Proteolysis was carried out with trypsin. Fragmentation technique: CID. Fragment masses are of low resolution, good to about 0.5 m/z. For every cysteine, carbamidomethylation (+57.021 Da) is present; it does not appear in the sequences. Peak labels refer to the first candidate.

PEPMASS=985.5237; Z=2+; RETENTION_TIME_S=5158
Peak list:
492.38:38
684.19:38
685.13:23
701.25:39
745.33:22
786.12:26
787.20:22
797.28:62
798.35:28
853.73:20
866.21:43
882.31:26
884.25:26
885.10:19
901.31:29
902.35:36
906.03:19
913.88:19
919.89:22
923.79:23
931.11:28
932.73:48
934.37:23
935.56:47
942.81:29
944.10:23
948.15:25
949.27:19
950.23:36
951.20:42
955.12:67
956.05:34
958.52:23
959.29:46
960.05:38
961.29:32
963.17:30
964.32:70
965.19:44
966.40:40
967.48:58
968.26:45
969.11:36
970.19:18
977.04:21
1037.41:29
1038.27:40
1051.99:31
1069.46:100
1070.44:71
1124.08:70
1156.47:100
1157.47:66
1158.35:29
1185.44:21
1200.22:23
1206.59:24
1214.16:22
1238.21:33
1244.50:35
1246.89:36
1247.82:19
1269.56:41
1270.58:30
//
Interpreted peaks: -
Hits: none found
Observed mass: 1969.033 Da